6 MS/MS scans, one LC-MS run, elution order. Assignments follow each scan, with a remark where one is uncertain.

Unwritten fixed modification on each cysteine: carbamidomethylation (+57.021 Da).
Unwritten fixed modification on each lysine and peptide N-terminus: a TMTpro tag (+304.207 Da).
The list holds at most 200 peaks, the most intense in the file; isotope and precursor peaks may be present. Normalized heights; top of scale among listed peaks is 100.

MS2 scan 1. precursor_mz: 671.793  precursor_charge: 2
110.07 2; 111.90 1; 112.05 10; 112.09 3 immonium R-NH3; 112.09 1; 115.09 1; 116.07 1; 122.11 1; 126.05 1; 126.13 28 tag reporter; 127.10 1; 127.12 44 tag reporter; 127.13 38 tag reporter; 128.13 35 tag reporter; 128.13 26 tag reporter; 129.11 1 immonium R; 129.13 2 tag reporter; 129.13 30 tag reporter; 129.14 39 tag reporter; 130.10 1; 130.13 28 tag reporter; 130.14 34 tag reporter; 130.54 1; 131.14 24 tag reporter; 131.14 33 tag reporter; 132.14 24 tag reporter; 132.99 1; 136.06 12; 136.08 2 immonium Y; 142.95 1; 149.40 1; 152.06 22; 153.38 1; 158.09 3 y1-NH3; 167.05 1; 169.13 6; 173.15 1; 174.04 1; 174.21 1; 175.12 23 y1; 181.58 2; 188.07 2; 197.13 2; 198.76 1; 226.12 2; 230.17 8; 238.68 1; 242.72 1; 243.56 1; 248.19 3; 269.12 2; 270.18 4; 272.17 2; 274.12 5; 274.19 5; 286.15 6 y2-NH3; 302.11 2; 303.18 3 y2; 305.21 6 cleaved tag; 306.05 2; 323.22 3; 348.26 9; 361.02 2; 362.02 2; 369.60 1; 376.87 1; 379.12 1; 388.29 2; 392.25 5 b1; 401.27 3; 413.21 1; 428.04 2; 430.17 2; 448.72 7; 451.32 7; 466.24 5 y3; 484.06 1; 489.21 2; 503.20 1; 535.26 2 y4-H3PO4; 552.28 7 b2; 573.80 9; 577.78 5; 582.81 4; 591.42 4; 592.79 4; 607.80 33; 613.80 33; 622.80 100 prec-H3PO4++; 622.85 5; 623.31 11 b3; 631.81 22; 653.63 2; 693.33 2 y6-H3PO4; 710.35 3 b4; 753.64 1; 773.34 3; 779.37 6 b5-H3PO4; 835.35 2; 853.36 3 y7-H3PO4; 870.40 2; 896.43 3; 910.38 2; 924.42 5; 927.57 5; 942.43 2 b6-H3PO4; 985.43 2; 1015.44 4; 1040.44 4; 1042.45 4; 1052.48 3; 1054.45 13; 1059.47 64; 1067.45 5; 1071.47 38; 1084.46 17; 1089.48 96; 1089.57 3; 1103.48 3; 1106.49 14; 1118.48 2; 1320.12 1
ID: SCASS(ph)YQR
Assignment confidence: 98%
Alternatives: n/a
Theoretical neutral mass: 1341.5709 Da | Intensity explained: 50% | Backbone bonds with an ion: 7 of 7 | Protein's organism: Mus musculus

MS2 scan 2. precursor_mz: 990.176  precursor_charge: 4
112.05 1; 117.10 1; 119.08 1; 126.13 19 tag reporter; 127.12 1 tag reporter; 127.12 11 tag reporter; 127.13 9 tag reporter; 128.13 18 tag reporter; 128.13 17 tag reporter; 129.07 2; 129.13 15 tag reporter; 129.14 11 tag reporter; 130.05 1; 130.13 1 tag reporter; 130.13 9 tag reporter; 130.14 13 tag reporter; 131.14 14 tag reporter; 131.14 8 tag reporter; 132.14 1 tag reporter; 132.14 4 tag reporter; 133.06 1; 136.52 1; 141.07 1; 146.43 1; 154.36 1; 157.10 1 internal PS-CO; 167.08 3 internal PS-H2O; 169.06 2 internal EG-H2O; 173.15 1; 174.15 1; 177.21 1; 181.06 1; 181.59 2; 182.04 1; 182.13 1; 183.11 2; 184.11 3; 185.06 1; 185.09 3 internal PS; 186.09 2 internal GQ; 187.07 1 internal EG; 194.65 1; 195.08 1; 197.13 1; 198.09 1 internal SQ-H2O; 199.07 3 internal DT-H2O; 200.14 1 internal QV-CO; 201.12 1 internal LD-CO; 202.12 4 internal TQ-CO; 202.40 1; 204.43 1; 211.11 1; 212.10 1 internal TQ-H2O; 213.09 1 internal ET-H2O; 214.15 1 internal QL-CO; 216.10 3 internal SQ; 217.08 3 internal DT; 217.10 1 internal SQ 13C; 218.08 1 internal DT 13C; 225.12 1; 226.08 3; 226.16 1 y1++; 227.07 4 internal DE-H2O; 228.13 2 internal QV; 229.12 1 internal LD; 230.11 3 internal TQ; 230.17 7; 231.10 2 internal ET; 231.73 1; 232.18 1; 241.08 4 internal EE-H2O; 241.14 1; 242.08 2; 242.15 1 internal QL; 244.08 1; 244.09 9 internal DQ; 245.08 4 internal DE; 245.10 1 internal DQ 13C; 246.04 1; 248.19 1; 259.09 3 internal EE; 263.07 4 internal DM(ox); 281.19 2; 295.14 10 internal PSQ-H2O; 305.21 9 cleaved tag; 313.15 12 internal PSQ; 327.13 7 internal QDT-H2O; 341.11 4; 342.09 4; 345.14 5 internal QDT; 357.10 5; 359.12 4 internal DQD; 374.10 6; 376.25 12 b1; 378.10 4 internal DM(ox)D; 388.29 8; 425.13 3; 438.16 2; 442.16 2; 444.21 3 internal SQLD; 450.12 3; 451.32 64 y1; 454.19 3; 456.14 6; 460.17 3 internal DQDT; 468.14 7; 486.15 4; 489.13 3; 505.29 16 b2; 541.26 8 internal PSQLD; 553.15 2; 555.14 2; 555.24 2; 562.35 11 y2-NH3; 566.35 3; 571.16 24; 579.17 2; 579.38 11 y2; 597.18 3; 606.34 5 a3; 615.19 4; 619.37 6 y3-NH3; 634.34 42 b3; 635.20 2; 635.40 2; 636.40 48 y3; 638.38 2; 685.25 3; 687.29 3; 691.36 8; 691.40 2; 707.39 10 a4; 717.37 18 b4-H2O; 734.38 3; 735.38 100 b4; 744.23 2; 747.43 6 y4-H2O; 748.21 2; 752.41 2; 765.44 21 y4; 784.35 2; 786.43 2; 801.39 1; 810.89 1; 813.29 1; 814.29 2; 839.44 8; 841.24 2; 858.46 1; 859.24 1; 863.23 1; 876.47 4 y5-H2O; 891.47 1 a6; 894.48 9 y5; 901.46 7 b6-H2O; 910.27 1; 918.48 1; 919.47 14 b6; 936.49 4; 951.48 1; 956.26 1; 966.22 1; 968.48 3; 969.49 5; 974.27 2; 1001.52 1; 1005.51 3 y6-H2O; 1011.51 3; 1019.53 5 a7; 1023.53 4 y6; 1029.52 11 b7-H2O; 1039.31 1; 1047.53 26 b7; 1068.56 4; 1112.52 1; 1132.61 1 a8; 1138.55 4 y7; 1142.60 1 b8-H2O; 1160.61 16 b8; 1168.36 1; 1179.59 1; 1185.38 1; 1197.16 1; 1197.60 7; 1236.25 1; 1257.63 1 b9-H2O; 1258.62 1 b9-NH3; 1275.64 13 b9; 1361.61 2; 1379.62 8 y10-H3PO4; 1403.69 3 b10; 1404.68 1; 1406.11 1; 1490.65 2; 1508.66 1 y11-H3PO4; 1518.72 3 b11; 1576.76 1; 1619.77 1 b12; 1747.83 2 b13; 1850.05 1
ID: AEETPSQLDQDTQVQDM(ox)DEGS(ph)DDEEEGQK
Assignment confidence: 95%
Alternatives: n/a
Theoretical neutral mass: 3956.6764 Da | Intensity explained: 76% | Backbone bonds with an ion: 19 of 28 | Protein's organism: Mus musculus

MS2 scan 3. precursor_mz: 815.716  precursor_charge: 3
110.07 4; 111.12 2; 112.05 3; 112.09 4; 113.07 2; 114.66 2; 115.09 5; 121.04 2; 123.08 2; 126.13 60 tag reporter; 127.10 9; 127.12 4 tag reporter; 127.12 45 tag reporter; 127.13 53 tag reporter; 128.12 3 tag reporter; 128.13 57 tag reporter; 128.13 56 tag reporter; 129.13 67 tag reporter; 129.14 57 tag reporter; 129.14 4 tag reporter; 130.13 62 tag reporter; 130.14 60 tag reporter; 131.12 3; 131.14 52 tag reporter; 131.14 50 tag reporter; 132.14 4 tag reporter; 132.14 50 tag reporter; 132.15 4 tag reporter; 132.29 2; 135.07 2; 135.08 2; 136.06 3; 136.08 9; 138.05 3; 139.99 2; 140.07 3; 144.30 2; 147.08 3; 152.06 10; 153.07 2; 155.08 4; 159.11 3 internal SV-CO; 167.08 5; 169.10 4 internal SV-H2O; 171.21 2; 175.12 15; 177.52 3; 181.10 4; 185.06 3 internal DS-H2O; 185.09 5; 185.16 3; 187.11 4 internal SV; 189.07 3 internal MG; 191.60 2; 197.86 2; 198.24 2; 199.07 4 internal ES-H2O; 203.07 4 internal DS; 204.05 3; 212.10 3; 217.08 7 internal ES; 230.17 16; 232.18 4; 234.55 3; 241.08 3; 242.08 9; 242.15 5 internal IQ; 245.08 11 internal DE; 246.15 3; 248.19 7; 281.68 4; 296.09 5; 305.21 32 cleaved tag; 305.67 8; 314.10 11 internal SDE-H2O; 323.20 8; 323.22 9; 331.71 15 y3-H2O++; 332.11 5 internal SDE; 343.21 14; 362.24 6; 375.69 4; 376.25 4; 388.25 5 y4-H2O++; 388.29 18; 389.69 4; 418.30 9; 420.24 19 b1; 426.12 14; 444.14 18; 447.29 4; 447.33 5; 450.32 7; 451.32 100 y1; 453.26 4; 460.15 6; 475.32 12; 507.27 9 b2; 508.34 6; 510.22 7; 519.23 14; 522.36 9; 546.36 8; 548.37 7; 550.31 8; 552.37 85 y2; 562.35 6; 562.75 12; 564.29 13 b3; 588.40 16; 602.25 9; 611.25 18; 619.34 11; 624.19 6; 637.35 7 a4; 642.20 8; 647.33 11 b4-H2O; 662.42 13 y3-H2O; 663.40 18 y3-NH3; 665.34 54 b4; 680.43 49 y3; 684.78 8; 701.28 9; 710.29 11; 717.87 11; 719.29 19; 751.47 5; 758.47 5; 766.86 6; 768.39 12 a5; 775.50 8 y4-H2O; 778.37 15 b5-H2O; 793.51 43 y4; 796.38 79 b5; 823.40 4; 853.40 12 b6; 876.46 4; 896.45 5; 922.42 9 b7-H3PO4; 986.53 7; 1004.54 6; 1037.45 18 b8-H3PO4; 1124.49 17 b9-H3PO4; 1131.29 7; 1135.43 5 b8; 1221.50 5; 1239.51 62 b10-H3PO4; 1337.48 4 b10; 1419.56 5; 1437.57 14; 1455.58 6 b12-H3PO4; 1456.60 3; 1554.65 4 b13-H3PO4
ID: DSGTMGS(ph)DSDESVIQTK
Assignment confidence: 99%
Alternatives: n/a
Theoretical neutral mass: 2444.1275 Da | Intensity explained: 70% | Backbone bonds with an ion: 12 of 16 | Protein's organism: Mus musculus

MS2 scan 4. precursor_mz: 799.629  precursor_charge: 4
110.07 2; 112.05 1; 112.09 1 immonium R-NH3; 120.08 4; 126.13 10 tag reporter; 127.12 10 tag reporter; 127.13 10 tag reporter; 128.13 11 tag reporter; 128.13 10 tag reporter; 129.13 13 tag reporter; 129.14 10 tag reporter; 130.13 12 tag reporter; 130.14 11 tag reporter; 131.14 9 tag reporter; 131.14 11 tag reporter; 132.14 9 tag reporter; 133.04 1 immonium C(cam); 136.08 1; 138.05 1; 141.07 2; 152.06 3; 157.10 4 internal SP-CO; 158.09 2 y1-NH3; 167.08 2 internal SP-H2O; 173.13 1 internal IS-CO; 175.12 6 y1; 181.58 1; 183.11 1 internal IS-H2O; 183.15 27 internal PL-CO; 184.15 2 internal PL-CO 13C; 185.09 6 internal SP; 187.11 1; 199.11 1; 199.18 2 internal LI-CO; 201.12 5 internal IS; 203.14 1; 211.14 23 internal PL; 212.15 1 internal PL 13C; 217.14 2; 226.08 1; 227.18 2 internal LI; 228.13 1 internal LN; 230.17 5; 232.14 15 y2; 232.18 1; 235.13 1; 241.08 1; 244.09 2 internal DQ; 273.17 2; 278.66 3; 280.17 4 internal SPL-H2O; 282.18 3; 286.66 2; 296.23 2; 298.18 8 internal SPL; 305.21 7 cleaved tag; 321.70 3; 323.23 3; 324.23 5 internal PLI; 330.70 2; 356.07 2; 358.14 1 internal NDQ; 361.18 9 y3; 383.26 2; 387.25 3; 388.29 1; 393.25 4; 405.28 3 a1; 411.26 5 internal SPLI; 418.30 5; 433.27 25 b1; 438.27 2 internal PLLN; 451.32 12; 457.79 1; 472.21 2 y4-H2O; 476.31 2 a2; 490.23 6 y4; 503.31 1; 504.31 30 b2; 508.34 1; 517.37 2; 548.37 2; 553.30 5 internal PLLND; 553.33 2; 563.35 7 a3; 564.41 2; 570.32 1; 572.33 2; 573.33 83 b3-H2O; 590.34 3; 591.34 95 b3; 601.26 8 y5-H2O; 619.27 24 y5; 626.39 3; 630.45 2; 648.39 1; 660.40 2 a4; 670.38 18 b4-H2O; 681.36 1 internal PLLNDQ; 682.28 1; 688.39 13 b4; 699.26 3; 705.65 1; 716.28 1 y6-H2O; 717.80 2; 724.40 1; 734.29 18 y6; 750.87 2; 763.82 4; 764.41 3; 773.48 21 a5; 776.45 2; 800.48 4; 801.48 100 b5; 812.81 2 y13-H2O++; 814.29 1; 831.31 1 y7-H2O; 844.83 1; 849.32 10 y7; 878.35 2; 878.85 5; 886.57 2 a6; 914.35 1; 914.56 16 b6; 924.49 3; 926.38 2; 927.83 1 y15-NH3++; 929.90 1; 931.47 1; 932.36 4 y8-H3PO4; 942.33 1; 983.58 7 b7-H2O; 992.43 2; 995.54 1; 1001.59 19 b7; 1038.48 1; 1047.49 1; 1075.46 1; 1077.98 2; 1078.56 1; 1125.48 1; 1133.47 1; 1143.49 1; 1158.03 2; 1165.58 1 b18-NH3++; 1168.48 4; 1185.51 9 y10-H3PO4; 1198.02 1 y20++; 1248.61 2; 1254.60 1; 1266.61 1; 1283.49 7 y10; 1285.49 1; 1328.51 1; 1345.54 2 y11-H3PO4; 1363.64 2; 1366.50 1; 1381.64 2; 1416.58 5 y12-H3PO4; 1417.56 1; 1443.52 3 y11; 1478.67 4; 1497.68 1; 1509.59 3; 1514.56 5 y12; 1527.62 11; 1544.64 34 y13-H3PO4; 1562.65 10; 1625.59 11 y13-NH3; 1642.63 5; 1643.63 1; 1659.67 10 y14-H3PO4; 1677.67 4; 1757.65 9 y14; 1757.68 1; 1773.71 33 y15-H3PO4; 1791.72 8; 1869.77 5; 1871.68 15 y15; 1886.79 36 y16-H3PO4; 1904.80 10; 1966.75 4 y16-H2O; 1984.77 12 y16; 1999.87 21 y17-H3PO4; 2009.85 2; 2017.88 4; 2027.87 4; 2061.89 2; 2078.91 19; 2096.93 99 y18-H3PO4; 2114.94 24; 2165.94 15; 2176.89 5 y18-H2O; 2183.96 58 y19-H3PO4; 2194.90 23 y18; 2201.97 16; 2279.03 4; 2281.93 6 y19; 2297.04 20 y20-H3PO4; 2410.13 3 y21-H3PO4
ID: QASPLISPLLNDQACPRT(ph)DDEEEGR
Assignment confidence: 99%
Alternatives: n/a
Theoretical neutral mass: 3194.4876 Da | Intensity explained: 79% | Backbone bonds with an ion: 20 of 24 | Protein's organism: Mus musculus

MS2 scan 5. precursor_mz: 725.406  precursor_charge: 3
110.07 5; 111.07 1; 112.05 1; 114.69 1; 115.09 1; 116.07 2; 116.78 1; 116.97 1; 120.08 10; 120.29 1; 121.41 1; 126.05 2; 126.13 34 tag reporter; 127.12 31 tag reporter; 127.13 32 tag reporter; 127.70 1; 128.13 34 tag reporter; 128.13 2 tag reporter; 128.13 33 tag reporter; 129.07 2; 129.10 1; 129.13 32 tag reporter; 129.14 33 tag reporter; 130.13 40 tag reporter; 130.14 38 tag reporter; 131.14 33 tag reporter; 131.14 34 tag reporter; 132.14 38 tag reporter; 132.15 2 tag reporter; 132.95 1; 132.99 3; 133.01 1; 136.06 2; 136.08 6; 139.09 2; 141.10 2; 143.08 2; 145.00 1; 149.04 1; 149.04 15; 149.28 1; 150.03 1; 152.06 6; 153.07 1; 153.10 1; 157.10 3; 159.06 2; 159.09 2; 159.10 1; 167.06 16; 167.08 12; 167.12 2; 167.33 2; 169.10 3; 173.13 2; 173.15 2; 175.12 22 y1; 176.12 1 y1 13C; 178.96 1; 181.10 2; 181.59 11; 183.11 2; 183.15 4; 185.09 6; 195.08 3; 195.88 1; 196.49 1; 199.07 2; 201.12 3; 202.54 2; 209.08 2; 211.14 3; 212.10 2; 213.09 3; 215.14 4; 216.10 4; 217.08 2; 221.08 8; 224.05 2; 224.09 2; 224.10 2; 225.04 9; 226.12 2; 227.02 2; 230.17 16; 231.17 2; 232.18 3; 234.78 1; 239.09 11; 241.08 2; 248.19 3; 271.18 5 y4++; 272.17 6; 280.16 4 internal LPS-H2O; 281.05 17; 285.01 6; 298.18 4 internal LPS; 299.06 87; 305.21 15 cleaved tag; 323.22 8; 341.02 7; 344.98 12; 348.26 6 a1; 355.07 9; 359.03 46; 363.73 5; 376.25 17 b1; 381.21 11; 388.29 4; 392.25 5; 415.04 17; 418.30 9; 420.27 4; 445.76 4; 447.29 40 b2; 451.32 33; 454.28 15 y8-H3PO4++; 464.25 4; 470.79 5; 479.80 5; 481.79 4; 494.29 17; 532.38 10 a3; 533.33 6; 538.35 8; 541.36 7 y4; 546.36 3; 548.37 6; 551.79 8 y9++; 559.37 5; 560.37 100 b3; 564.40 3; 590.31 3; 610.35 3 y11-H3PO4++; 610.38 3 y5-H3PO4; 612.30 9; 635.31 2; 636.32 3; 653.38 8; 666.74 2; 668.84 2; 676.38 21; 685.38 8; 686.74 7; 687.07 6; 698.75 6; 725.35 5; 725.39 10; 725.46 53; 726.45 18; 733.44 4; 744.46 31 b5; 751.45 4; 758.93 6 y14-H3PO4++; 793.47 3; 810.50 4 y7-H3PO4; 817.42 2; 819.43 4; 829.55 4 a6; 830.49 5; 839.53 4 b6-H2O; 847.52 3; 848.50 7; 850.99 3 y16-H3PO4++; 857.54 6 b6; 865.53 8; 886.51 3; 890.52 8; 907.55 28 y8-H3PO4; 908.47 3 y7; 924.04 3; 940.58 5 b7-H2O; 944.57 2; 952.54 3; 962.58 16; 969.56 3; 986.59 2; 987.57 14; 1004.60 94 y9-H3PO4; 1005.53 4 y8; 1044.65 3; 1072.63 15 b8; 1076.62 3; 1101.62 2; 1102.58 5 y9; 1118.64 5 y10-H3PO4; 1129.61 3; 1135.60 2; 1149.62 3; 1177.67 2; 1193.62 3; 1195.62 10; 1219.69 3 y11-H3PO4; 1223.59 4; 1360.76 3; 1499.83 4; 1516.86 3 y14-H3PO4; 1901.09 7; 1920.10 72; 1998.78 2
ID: AALPSLTNPPSLS(ph)PIRR
Assignment confidence: 90%
Alternatives: AALPSLTNPPS(ph)LSPIRR - 10%
The doubt is over which residue is modified.
Theoretical neutral mass: 2173.1945 Da | Intensity explained: 48% | Backbone bonds with an ion: 10 of 16 | Protein's organism: Mus musculus

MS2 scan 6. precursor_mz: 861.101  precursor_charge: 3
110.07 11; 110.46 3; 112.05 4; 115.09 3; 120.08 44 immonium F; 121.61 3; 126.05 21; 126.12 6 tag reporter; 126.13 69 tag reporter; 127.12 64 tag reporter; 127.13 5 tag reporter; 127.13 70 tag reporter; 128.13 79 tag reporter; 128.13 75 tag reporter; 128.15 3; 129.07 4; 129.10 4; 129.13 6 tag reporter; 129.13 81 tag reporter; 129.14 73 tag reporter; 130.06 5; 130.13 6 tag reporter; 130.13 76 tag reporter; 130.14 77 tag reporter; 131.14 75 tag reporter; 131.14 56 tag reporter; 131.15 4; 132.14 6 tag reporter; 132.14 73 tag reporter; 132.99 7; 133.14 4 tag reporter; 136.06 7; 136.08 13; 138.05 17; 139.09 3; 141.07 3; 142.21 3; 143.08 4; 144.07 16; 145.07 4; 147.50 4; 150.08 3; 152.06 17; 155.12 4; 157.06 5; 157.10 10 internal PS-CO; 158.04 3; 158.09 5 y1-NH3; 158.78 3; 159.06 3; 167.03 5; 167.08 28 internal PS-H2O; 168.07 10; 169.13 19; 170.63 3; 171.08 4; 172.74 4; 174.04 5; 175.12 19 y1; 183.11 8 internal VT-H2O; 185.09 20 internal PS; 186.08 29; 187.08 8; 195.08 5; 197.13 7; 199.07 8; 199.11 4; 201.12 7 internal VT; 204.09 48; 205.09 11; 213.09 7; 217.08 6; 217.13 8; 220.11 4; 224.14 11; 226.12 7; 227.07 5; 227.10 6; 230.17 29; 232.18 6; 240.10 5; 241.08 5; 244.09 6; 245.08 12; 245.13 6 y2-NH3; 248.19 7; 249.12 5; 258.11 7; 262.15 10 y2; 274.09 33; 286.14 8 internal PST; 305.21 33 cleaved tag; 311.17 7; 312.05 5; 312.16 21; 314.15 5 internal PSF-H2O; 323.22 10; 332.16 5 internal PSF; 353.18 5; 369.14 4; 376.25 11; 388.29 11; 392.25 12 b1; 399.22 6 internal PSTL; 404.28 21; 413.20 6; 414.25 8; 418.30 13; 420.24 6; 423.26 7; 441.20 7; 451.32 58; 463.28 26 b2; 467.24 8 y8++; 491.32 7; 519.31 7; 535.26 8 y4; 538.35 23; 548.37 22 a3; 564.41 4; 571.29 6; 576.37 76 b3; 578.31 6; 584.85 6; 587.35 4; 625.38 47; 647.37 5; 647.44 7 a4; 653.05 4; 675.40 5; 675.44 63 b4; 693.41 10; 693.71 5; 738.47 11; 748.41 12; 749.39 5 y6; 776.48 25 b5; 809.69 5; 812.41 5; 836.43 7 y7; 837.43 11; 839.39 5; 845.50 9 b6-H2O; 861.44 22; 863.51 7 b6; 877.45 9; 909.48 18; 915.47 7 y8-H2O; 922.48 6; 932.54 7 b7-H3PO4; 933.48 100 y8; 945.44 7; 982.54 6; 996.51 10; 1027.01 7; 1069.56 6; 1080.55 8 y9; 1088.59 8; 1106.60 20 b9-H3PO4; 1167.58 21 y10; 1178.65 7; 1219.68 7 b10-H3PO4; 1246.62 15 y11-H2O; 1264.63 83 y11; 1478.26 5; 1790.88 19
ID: SALVTSS(ph)SSLPSFPSTLSWSR
Assignment confidence: 30%
Alternatives: SALVTS(ph)SSSLPSFPSTLSWSR - 25%; SALVTSSS(ph)SLPSFPSTLSWSR - 25%; SALVTSSSS(ph)LPSFPSTLSWSR - 20%
The doubt is over which residue is modified.
Protein's organism: Mus musculus

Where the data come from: This sample is of Mus musculus origin. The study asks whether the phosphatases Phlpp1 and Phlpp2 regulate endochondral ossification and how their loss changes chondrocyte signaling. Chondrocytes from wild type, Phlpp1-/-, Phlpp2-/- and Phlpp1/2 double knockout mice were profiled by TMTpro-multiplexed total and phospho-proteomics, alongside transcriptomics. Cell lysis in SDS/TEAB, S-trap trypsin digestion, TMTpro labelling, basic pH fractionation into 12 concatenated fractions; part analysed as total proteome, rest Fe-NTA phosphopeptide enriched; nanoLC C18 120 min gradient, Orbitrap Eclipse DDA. Sample conditions: material: chondrocytes; extract: phosphopeptide enriched (Fe-NTA); fraction: 10. Digested with trypsin.